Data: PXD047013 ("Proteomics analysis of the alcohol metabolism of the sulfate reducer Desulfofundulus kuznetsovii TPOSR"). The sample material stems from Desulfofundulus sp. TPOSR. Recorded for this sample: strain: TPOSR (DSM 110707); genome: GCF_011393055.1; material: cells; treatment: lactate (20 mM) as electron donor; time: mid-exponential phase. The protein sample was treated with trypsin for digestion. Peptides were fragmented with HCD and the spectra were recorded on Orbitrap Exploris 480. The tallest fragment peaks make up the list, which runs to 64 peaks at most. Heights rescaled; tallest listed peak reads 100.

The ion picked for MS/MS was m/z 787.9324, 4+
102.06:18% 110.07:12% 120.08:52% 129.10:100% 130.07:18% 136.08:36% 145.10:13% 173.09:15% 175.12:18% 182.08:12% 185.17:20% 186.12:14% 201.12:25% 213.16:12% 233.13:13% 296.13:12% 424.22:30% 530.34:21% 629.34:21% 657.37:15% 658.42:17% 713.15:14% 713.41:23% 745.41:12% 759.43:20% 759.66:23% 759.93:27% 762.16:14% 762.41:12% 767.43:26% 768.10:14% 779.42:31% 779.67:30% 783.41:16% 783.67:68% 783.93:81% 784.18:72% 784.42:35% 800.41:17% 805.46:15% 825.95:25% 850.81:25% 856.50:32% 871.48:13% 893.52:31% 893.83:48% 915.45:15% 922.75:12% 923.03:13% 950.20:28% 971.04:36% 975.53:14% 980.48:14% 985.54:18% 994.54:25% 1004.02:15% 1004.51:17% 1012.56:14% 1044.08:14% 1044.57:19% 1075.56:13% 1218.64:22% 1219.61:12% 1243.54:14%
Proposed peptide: NGEGIQHIAFRVENLEQALEELKAKGVR, highly likely, 90%
Modified residues: none | Calculated mass: 3147.6789 Da | Explained intensity: 31% | Observed mass: 3147.700 Da
Ions assigned: 783.93 parent-NH3++++ isotope, 784.18 parent-NH3++++ 2nd isotope, 783.67 parent-NH3++++, 120.08 Imm-F, 950.20 y25+++, 767.43 y20+++, 850.81 y22+++, 530.34 y5, 175.12 y1, 102.06 Imm-E, 658.42 y6, 783.41 parent-H2O++++, 1004.02 b18++, 1012.56 y9-NH3, 110.07 Imm-H